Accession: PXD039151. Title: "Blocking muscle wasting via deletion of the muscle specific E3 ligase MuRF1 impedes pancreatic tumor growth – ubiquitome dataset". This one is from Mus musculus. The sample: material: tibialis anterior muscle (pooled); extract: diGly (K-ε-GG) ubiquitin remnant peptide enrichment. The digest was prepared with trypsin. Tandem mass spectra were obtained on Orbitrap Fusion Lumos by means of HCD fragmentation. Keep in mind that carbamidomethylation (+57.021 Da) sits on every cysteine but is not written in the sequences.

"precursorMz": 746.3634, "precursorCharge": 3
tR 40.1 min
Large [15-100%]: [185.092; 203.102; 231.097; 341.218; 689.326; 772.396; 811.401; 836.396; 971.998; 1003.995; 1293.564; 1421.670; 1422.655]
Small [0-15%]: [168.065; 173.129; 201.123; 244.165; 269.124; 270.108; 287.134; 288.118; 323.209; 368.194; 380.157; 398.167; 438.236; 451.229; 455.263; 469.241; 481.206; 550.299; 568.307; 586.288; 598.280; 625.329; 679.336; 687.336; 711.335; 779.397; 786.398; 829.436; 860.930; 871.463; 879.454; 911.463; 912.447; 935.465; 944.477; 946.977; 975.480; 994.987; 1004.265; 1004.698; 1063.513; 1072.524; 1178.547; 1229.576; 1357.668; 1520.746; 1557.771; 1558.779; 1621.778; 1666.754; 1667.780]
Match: TEGGATVTVKDDQVFSM(+15.99)NPPK, confident
Modifications: oxidation on M17
Calculated monoisotopic mass: 2236.0682 Da
Error: +0.1 ppm
Share of listed intensity explained: 77%
Backbone bonds with an ion: 17 of 20
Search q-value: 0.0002
Protein's organism: Mus musculus
Precursor neutral mass: 2236.068 Da
Ions assigned: 173.129 int TV-CO | 201.123 int TV | 203.102 a2 | 231.097 b2 | 244.165 y2 | 270.108 b3-H2O | 287.134 int GGAT | 288.118 b3 | 323.209 y3-H2O | 341.218 y3 | 398.167 b5-H2O | 438.236 y4-NH3 | 455.263 y4 | 598.280 b7-H2O | 625.329 y6-CH4SO | 679.336 y12-CH4SO++ | 689.326 y6 | 711.335 y12++ | 772.396 y7-CH4SO | 779.397 y14-CH4SO++ | 811.401 y14++ | 836.396 y7 | 860.930 y15++ | 871.463 y8-CH4SO | 879.454 y16-CH4SO++ | 911.463 y16++ | 935.465 y8 | 946.977 y17++ | 971.998 y19-CH4SO++ | 975.480 y18++ | 994.987 y19-H2O++ | 1003.995 y19++ | 1063.513 y9 | 1178.547 y10 | 1229.576 y11-CH4SO | 1293.564 y11 | 1357.668 y12-CH4SO | 1421.670 y12 | 1520.746 y13 | 1621.778 y14